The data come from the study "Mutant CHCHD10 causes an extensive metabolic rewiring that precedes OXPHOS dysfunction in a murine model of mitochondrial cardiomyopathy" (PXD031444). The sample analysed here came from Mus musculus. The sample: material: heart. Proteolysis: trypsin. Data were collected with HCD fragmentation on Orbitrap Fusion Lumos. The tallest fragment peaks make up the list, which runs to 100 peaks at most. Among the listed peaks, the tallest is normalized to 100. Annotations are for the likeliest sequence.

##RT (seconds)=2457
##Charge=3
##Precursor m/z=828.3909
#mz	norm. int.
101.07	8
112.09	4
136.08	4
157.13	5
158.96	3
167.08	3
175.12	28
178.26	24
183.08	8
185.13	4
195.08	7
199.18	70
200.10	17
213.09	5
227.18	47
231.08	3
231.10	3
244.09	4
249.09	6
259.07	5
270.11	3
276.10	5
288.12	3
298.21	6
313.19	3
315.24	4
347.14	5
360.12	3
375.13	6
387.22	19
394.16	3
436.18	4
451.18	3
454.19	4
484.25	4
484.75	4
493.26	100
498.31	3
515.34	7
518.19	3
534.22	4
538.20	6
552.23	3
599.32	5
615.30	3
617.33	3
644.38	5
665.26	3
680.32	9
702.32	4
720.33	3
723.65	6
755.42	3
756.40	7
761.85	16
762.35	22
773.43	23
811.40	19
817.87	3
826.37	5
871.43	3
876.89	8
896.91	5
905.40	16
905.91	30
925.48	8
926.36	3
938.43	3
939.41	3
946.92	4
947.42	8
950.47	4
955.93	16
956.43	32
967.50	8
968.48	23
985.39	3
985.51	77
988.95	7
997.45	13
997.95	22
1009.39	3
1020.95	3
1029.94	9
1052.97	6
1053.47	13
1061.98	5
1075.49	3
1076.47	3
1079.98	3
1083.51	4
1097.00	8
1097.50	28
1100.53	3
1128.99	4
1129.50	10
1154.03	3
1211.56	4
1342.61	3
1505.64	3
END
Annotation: 101.07 = Imm-Q, 112.09 = Imm-R-NH3, 136.08 = Imm-Y, 157.13 = int(LA-CO), 175.12 = y1, 185.13 = int(LA), 199.18 = a2, 200.10 = int(AQ), 213.09 = int(DP), 227.18 = b2, 231.08 = int(M(ox)T-H2O), 231.10 = int(TE), 244.09 = int(QD), 249.09 = int(M(ox)T), 270.11 = int(GTE-H2O), 276.10 = int(QM(ox)), 288.12 = int(GTE), 298.21 = b3, 313.19 = int(LAQ), 347.14 = int(AQM(ox)), 375.13 = int(MQD), 387.22 = y6 2+, 394.16 = int(TEY), 451.18 = int(GTEY), 484.25 = y8-H2O 2+, 484.75 = y8-NH3 2+, 493.26 = y8 2+, 498.31 = y4-NH3, 515.34 = y4, 538.20 = int(YMQD), 644.38 = y5, 680.32 = y11 2+, 755.42 = y6-H2O, 756.40 = y6-NH3, 761.85 = y12 2+, 762.35 = y12 2+ isotope, 773.43 = y6, 826.37 = y13 2+, 871.43 = y7-NH3, 876.89 = y14 2+, 905.40 = y15 2+, 905.91 = y15 2+ isotope, 946.92 = y16-H2O 2+, 947.42 = y16-NH3 2+, 955.93 = y16 2+, 956.43 = y16 2+ isotope, 967.50 = y8-H2O, 968.48 = y8-NH3, 985.51 = y8, 1083.51 = y9-NH3, 1097.00 = y19-CH4SO 2+, 1100.53 = y9, 1128.99 = y19 2+, 1211.56 = y10-NH3, 1342.61 = y11-NH3
What it could be:
1. ILAQM(ox)TGTEYMQDPDEEALRR (99%)
PTMs: oxidation on M5 | Calculated monoisotopic mass: 2482.1468 Da | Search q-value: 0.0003 | Observed mass: 2482.151 Da